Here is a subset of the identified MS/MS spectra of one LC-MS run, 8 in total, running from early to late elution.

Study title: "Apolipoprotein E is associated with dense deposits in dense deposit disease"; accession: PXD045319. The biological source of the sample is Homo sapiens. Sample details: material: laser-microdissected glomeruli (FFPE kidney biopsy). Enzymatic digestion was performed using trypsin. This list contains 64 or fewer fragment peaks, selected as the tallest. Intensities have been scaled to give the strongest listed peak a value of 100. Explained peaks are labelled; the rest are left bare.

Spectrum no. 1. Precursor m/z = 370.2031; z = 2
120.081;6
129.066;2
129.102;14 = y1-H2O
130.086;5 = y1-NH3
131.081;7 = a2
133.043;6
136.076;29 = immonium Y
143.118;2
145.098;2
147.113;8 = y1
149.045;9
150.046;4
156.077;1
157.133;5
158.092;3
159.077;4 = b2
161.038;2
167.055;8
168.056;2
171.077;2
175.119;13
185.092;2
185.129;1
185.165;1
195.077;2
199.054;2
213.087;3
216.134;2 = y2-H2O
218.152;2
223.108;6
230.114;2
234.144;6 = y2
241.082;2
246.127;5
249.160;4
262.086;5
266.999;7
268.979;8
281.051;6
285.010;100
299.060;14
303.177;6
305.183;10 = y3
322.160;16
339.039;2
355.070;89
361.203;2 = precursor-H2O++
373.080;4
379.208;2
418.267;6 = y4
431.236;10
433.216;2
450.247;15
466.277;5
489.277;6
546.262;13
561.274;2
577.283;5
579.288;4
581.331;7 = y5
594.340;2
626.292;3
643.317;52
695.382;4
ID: GTYLASK (90%)
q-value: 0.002

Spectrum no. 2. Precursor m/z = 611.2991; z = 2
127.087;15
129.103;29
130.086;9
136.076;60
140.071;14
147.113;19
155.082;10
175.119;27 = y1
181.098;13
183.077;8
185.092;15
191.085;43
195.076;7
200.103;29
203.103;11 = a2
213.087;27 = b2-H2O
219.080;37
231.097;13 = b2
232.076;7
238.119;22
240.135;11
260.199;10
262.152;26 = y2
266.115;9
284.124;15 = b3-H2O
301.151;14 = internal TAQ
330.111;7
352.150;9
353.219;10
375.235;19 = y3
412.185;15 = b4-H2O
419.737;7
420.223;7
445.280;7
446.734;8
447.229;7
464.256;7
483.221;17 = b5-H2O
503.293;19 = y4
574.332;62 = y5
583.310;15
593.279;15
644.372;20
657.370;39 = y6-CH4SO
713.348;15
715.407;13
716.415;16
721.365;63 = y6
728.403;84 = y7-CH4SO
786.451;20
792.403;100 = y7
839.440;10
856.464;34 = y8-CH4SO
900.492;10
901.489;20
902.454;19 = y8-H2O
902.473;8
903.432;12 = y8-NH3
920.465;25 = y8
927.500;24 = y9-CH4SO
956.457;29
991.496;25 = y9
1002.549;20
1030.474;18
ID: ETAQAM[+15.9949]AQLSR (99%)
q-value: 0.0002
Likely also present: M[+15.9949]ATNAAAQNAIK, 2+, precursor 610.31. Ions: y1 at 147.113, b2 at 219.080, y4 at 445.280, y6 at 644.372, y7 at 715.407, y8 at 786.451, y9 at 900.492

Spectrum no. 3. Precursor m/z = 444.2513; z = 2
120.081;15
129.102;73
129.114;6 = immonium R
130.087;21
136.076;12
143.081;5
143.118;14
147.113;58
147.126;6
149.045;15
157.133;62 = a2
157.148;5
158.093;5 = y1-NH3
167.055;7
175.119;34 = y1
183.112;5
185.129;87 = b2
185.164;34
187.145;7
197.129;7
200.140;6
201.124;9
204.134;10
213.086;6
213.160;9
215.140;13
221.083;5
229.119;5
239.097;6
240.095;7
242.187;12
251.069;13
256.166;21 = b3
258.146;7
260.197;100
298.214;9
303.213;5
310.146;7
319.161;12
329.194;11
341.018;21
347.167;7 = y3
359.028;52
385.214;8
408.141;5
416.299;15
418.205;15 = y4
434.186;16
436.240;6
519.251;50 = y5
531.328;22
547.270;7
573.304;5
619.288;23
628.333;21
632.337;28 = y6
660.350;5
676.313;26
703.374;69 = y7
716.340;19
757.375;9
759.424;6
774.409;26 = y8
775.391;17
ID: LAALTAGDR (99%)
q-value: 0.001

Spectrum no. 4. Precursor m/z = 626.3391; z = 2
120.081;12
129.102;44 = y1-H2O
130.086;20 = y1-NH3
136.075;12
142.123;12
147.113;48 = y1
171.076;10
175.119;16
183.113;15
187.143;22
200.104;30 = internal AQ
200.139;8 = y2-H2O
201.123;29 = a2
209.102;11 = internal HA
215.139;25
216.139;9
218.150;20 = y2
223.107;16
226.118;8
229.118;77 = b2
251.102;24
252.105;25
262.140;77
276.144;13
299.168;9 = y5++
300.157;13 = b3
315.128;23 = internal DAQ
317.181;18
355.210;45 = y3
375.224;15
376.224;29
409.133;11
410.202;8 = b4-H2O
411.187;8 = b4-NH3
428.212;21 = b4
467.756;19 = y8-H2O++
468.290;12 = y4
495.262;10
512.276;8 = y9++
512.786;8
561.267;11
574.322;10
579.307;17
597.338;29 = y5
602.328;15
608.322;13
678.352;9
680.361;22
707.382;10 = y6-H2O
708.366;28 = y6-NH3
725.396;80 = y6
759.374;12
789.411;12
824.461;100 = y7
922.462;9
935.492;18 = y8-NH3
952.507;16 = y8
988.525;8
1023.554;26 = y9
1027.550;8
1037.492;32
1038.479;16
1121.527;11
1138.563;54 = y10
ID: LDAQVQELHAK (99%)
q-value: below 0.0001

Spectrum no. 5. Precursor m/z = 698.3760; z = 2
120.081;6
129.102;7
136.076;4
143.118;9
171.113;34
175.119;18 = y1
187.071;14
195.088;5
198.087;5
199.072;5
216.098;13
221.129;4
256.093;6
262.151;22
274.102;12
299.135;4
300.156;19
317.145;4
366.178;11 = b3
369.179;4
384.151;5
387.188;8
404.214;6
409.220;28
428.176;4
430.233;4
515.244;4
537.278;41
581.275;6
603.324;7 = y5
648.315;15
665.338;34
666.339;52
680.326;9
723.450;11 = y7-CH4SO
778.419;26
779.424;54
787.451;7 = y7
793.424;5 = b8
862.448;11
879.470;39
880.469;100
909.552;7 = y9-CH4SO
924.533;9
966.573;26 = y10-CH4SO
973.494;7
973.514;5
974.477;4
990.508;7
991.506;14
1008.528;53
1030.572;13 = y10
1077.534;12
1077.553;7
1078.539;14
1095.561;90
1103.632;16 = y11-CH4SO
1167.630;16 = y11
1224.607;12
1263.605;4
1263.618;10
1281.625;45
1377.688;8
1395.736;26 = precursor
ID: VEHGSVALPAIM[+15.9949]R (90%)
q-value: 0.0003
Likely also present: LGESQTLQQFSR, 2+, precursor 697.36. Ions: b2 at 171.113, y2 at 262.151, b3 at 300.156, b4 at 387.188, y3 at 409.220, b5 at 515.244, y4 at 537.278, y5 at 665.338, y6 at 778.419, y7 at 879.470

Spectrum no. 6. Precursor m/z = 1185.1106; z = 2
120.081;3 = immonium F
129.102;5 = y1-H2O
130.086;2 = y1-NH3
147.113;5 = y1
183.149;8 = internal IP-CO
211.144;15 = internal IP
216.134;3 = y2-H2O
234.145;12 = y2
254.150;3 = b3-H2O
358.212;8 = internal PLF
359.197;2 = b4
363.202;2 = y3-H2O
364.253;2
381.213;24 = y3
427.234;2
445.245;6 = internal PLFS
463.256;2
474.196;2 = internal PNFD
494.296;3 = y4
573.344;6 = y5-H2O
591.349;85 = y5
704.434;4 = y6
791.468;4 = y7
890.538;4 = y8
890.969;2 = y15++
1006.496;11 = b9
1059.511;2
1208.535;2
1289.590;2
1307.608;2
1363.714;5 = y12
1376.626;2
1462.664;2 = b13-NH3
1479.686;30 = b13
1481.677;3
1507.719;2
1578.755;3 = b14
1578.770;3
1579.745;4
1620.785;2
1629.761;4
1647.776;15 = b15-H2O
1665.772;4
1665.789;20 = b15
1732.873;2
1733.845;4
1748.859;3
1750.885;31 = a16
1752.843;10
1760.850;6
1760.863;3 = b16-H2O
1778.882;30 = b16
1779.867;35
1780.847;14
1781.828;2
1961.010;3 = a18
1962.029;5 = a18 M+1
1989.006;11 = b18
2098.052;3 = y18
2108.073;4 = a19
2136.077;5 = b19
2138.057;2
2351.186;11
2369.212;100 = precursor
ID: ASISTENFRPNFDVSIPLFSK (99%)
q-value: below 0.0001

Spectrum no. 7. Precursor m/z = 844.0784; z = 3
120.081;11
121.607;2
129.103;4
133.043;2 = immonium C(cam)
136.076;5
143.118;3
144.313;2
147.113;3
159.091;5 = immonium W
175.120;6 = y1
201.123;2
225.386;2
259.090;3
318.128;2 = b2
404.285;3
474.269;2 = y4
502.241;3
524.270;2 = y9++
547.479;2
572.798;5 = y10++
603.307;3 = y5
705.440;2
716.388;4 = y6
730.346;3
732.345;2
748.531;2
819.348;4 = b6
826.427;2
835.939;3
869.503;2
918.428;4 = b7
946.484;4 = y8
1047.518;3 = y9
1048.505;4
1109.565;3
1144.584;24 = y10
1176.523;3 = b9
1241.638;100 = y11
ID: WMEVC[+57.0215]LVEELPPTTELEEGLR (99%)
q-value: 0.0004

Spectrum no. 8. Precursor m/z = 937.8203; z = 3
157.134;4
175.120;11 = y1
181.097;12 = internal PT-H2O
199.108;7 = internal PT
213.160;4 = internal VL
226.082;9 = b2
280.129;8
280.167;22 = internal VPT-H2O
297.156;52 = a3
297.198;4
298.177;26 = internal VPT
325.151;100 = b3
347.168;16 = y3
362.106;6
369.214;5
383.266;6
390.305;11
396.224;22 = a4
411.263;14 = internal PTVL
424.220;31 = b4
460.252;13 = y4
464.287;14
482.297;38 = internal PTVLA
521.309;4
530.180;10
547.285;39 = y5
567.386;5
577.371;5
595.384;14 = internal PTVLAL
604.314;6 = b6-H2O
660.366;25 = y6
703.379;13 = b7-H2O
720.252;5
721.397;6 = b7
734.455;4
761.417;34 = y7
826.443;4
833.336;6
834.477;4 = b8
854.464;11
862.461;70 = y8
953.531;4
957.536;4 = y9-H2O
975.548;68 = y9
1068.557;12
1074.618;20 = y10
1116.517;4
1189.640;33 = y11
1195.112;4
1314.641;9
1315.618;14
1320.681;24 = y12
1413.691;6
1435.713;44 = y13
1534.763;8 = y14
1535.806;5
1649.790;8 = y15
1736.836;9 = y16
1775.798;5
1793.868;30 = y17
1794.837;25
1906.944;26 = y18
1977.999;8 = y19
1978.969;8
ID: [-17.0265]-QNVVPTVLALGSDVDMDVLTTLSLGDR (99%)
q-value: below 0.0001